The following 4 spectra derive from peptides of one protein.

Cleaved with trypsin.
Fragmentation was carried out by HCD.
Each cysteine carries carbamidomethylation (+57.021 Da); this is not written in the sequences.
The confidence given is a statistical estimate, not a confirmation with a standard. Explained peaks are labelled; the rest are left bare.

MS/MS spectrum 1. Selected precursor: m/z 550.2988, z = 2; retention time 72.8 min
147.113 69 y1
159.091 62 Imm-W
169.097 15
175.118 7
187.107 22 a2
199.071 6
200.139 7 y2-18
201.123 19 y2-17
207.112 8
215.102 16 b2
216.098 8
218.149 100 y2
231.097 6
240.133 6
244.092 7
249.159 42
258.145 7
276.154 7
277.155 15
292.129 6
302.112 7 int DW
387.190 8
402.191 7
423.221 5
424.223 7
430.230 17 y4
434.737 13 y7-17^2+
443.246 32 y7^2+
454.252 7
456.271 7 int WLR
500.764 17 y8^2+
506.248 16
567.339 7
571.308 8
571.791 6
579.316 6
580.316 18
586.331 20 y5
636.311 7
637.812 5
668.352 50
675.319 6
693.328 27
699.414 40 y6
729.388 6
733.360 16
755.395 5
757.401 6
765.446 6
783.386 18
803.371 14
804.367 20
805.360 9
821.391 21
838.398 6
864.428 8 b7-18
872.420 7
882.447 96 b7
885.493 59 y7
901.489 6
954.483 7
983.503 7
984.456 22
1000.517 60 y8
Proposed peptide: VDWLRPDAK
P(correct): 99%

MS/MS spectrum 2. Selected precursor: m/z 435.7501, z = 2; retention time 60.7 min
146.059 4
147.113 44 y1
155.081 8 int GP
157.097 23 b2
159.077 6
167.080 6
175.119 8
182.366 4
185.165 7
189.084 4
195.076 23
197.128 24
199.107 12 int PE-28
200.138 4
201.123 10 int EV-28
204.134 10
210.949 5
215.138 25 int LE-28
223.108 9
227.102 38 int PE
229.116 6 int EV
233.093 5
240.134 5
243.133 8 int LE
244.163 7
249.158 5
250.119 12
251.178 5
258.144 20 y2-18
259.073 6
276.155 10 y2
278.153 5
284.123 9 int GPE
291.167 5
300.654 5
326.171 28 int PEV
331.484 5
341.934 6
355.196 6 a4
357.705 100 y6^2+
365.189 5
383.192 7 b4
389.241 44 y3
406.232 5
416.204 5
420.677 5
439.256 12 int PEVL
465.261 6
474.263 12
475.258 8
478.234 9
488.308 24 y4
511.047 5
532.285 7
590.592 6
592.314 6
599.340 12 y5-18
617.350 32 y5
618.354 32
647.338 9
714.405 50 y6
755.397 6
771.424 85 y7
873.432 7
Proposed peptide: VGPEVLEK
P(correct): 99%

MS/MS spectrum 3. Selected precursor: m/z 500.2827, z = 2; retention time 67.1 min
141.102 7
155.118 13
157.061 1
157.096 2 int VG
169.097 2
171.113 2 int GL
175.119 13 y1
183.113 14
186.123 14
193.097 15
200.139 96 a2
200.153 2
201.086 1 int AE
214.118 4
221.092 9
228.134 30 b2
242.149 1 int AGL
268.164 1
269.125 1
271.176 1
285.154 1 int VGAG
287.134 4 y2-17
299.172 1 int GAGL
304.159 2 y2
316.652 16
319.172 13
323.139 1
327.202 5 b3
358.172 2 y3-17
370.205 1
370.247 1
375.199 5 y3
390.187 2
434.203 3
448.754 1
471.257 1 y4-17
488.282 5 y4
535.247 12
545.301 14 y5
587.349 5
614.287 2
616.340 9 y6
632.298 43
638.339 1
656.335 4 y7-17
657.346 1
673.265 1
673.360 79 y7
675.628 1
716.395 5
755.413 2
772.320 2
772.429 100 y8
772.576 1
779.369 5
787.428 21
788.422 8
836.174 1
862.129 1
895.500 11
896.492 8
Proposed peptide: NIVGAGLAER
P(correct): 99%
Probable second peptide in the scan: GYFPTDGSR, charge 2, m/z 500.23; its peaks: b2 221.09, y3 319.17, y5 535.25, y6 632.30, y7 779.37

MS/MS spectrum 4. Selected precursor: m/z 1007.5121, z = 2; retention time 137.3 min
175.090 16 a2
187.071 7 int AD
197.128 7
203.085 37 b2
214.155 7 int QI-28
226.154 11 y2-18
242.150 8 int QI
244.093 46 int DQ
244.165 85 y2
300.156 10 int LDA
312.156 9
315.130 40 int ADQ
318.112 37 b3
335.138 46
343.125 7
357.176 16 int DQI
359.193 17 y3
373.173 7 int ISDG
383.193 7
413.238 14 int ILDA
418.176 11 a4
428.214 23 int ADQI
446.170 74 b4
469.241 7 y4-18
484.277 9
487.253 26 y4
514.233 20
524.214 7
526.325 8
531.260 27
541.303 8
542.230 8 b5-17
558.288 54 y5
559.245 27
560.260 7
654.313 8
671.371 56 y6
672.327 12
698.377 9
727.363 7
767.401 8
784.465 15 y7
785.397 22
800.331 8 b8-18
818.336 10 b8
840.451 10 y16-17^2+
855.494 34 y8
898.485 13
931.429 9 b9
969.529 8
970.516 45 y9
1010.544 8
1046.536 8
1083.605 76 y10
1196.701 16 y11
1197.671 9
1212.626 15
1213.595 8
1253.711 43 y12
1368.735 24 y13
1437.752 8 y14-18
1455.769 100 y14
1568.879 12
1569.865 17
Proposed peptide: MADQISDGILDAILAQDPK
P(correct): 99%

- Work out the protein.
  S-adenosylmethionine synthase (metK, Q6MPK2, Bdellovibrio bacteriovorus).

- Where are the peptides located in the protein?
  MADQISDGILDAILAQDPK (19-37), VDWLRPDAK (158-166), NIVGAGLAER (285-294), VGPEVLEK (321-328).

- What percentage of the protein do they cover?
  The peptides cover 46 of the 387 residues, i.e. 12%.